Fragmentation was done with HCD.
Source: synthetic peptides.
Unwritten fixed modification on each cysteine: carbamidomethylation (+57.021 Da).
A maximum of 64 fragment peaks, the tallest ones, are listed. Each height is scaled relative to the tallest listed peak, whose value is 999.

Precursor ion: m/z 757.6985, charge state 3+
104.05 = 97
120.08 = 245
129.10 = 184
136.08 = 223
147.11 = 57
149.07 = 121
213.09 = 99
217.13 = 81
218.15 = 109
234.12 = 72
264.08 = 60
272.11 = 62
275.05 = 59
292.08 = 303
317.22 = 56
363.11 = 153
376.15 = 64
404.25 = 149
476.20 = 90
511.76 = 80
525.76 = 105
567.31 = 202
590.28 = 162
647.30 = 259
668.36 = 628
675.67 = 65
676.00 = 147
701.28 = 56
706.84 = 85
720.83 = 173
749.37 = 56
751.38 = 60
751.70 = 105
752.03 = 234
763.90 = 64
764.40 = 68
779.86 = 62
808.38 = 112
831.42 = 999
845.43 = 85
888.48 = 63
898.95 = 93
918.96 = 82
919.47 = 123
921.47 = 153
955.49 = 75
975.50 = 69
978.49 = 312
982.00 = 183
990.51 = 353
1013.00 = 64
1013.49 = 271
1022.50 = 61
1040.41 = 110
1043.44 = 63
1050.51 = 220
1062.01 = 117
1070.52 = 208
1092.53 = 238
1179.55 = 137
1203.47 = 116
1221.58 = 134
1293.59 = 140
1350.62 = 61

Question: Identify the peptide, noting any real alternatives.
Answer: MCALKGFLEENFYTYSVAK
P(correct): 0.99
Close rivals: n/a

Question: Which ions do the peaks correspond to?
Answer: [(831.42, "y7"), (668.36, "y6"), (990.51, "y17^2"), (978.49, "y8"), (292.08, "b2"), (647.30, "b11^2"), (120.08, "immonium F"), (1092.53, "y9"), (752.03, "prec-NH3^3"), (136.08, "immonium Y"), (1050.51, "b9"), (1070.52, "y18^2"), (567.31, "y5"), (129.10, "y1-H2O"), (982.00, "y17-NH3^2"), (720.83, "b12^2"), (590.28, "b10^2"), (363.11, "b3"), (921.47, "b8"), (404.25, "y4"), (1293.59, "b11"), (1179.55, "b10"), (1221.58, "y10"), (1062.01, "y18-NH3^2"), (808.38, "b7"), (218.15, "y2"), (525.76, "b9^2"), (751.70, "prec-H2O^3"), (104.05, "immonium M"), (476.20, "b4"), (1350.62, "y11"), (264.08, "a2"), (147.11, "y1"), (317.22, "y3")]